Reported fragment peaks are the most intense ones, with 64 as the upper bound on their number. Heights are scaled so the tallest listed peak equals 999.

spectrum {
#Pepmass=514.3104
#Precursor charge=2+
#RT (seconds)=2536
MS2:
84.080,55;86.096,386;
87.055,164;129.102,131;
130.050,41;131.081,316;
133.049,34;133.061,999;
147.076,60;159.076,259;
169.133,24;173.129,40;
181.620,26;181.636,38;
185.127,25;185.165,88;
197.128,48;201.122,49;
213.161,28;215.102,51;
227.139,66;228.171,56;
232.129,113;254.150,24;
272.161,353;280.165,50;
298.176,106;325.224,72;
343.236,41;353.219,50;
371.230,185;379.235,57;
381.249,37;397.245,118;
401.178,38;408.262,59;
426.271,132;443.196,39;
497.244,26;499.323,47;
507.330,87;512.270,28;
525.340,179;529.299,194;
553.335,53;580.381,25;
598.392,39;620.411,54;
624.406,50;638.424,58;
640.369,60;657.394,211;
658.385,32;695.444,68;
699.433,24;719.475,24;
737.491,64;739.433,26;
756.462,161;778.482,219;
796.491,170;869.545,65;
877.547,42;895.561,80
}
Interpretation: SALVKPVTVN
Match confidence: secure
Elemental formula: C46H82N12O14; Explained intensity: 80%; Bonds covered: 7 of 9; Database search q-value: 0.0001
Labelled peaks: y1 at 133.061; immonium L/I at 86.096; b3 at 272.161; a2 at 131.081; b2 at 159.076; b8-H2O at 778.482; y6 at 657.394; y5 at 529.299; b4 at 371.230; b8 at 796.491; immonium N at 87.055; y7 at 756.462; y8-H2O^2 at 426.271; PVTV internal at 397.245; y2 at 232.129; PVT internal at 298.176; LV-CO internal at 185.165; b9 at 895.561; VKP internal at 325.224; b7 at 695.444; y8 at 869.545; y6-NH3 at 640.369; VK internal at 228.171; immonium K-NH3 at 84.080; y2-NH3 at 215.102; b4-H2O at 353.219; PVT-H2O internal at 280.165; VT internal at 201.122; PV internal at 197.128; b5 at 499.323; b9-H2O at 877.547; a4 at 343.236; VT-CO internal at 173.129; LV internal at 213.161; y5-NH3 at 512.270; y7-NH3 at 739.433; AL internal at 185.127; b3-H2O at 254.150; PV-CO internal at 169.133

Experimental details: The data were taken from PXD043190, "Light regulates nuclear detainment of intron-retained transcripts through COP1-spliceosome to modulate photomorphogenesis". The sample analysed here came from Arabidopsis thaliana. Digest: trypsin. Acquisition details: instrument Orbitrap Fusion, fragmentation HCD.